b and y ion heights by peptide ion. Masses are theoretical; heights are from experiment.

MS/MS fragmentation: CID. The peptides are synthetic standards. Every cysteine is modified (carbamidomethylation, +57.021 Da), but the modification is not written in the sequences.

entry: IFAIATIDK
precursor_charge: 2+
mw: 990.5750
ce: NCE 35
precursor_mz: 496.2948
mz_array: [147.113, 261.160, 262.140, 332.197, 366.219, 375.224, 439.753, 445.281, 476.271, 516.318, 547.309, 617.366, 660.393, 731.430, 845.477, 878.498]
intensity_array: [1, 29, 4, 12, 1, 1, 1, 7, 7, 3, 21, 1, 17, 100, 1, 8]
annotation: ["y(1)", "b(2)", "y(2)", "b(3)", "y(7)(2+)", "y(3)", "y(8)(2+)", "b(4)", "y(4)", "b(5)", "y(5)", "b(6)", "y(6)", "y(7)", "b(8)", "y(8)"]

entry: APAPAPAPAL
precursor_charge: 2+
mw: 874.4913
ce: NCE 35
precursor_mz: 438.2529
mz_array: [132.102, 169.097, 203.139, 240.134, 300.192, 337.187, 371.229, 408.224, 468.282, 505.277, 539.319, 576.314, 636.372, 673.367, 707.409, 744.404]
intensity_array: [9, 5, 2, 3, 81, 18, 3, 65, 72, 2, 2, 100, 5, 3, 1, 60]
annotation: ["y(1)", "b(2)", "y(2)", "b(3)", "y(3)", "b(4)", "y(4)", "b(5)", "y(5)", "b(6)", "y(6)", "b(7)", "y(7)", "b(8)", "y(8)", "b(9)"]

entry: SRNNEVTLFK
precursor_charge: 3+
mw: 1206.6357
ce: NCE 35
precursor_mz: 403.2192
mz_array: [147.113, 179.595, 204.136, 236.617, 244.140, 254.660, 294.181, 301.138, 304.194, 350.672, 358.183, 368.716, 401.196, 407.265, 457.738, 472.226, 482.759, 508.313, 531.272, 560.809, 601.269, 607.381, 700.337, 736.424, 801.385, 914.469]
intensity_array: [3, 1, 1, 2, 2, 8, 10, 58, 8, 72, 13, 2, 1, 2, 7, 10, 1, 100, 4, 1, 19, 44, 3, 1, 1, 1]
annotation: ["y(1)", "b(3)(2+)", "y(3)(2+)", "b(4)(2+)", "b(2)", "y(4)(2+)", "y(2)", "b(5)(2+)", "y(5)(2+)", "b(6)(2+)", "b(3)", "y(6)(2+)", "b(7)(2+)", "y(3)", "b(8)(2+)", "b(4)", "y(8)(2+)", "y(4)", "b(9)(2+)", "y(9)(2+)", "b(5)", "y(5)", "b(6)", "y(6)", "b(7)", "b(8)"]

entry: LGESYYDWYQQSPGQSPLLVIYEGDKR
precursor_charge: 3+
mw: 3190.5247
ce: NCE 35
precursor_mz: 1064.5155
mz_array: [300.155, 303.214, 387.187, 418.241, 440.730, 475.262, 490.264, 546.806, 550.251, 603.348, 604.305, 651.874, 695.390, 713.314, 759.420, 767.368, 787.930, 828.341, 836.457, 880.452, 944.002, 979.521, 1008.031, 1014.420, 1089.563, 1092.605, 1177.484, 1182.603, 1205.689, 1240.116, 1302.742, 1305.542, 1389.774, 1433.601, 1517.832, 1520.633, 1539.728, 1574.854, 1617.686, 1671.906, 1674.707, 1758.938, 1802.766, 1886.997, 1889.798, 1986.850]
intensity_array: [1, 3, 1, 1, 3, 3, 3, 3, 2, 1, 4, 13, 10, 3, 2, 20, 6, 10, 53, 100, 17, 13, 30, 9, 41, 3, 9, 41, 1, 47, 8, 7, 4, 14, 1, 15, 5, 1, 1, 2, 1, 1, 4, 1, 4, 1]
annotation: ["b(3)", "y(2)", "b(4)", "y(3)", "y(7)(2+)", "y(4)", "y(8)(2+)", "y(9)(2+)", "b(5)", "y(10)(2+)", "y(5)", "y(11)(2+)", "y(12)(2+)", "b(6)", "y(13)(2+)", "y(6)", "y(14)(2+)", "b(7)", "y(15)(2+)", "y(7)", "y(17)(2+)", "y(8)", "y(18)(2+)", "b(8)", "y(19)(2+)", "y(9)", "b(9)", "y(20)(2+)", "y(10)", "y(21)(2+)", "y(11)", "b(10)", "y(12)", "b(11)", "y(13)", "b(12)", "y(26)(2+)", "y(14)", "b(13)", "y(15)", "b(14)", "y(16)", "b(15)", "y(17)", "b(16)", "b(17)"]

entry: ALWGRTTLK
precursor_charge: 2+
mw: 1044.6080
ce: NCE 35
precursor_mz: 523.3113
mz_array: [147.113, 185.128, 260.197, 309.700, 338.211, 343.193, 361.245, 371.208, 393.716, 428.229, 431.251, 450.259, 462.292, 487.793, 584.330, 618.393, 675.415, 685.378, 786.426, 861.494, 899.510, 974.578]
intensity_array: [1, 6, 4, 1, 1, 1, 2, 4, 1, 1, 100, 7, 3, 24, 5, 2, 25, 4, 13, 39, 43, 1]
annotation: ["y(1)", "b(2)", "y(2)", "y(5)(2+)", "y(6)(2+)", "b(6)(2+)", "y(3)", "b(3)", "b(7)(2+)", "b(4)", "y(7)(2+)", "b(8)(2+)", "y(4)", "y(8)(2+)", "b(5)", "y(5)", "y(6)", "b(6)", "b(7)", "y(7)", "b(8)", "y(8)"]

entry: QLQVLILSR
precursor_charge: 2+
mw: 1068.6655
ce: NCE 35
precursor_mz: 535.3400
mz_array: [175.119, 242.150, 262.151, 301.205, 350.739, 370.208, 375.235, 414.769, 469.277, 471.311, 488.319, 582.361, 601.403, 695.445, 700.472, 808.529, 828.530, 895.561, 941.614]
intensity_array: [3, 10, 29, 1, 1, 7, 100, 4, 7, 1, 73, 7, 73, 9, 31, 6, 40, 2, 1]
annotation: ["y(1)", "b(2)", "y(2)", "y(5)(2+)", "y(6)(2+)", "b(3)", "y(3)", "y(7)(2+)", "b(4)", "y(8)(2+)", "y(4)", "b(5)", "y(5)", "b(6)", "y(6)", "b(7)", "y(7)", "b(8)", "y(8)"]

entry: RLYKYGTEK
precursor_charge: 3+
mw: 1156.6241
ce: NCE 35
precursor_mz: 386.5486
mz_array: [138.581, 147.113, 189.105, 217.132, 217.616, 270.192, 276.155, 281.179, 299.148, 362.711, 377.203, 391.221, 433.256, 434.225, 441.745, 444.727, 501.269, 506.267, 561.351, 597.288, 724.414, 725.383, 781.436, 888.446, 1001.530]
intensity_array: [1, 29, 5, 1, 3, 21, 6, 16, 62, 80, 56, 4, 94, 100, 6, 16, 5, 34, 75, 62, 2, 1, 1, 1, 1]
annotation: ["y(2)(2+)", "y(1)", "y(3)(2+)", "b(3)(2+)", "y(4)(2+)", "b(2)", "y(2)", "b(4)(2+)", "y(5)(2+)", "b(5)(2+)", "y(3)", "b(6)(2+)", "b(3)", "y(4)", "b(7)(2+)", "y(7)(2+)", "y(8)(2+)", "b(8)(2+)", "b(4)", "y(5)", "b(5)", "y(6)", "b(6)", "y(7)", "y(8)"]

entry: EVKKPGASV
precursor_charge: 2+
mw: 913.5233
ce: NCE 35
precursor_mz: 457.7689
mz_array: [205.118, 229.118, 243.158, 276.155, 320.195, 333.177, 343.713, 355.713, 357.213, 393.248, 399.229, 430.230, 485.308, 558.325, 582.361, 639.382, 686.420, 710.420, 785.488, 797.452]
intensity_array: [11, 5, 1, 2, 1, 1, 22, 3, 2, 100, 58, 59, 3, 40, 1, 1, 35, 3, 1, 3]
annotation: ["y(2)", "b(2)", "b(4)(2+)", "y(3)", "b(6)(2+)", "y(4)", "y(7)(2+)", "b(7)(2+)", "b(3)", "y(8)(2+)", "b(8)(2+)", "y(5)", "b(4)", "y(6)", "b(5)", "b(6)", "y(7)", "b(7)", "y(8)", "b(8)"]

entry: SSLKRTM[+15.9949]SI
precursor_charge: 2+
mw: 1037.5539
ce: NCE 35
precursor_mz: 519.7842
mz_array: [175.071, 219.134, 288.155, 312.163, 337.203, 366.169, 376.210, 410.721, 416.250, 432.752, 454.237, 467.217, 476.268, 572.352, 623.318, 673.399, 751.413, 820.435, 864.497, 907.467, 951.529]
intensity_array: [10, 17, 4, 1, 3, 12, 52, 66, 5, 91, 99, 19, 57, 32, 91, 14, 100, 11, 18, 7, 1]
annotation: ["b(2)", "y(2)", "b(3)", "y(5)(2+)", "b(6)(2+)", "y(3)", "y(6)(2+)", "b(7)(2+)", "b(4)", "y(7)(2+)", "b(8)(2+)", "y(4)", "y(8)(2+)", "b(5)", "y(5)", "b(6)", "y(6)", "b(7)", "y(7)", "b(8)", "y(8)"]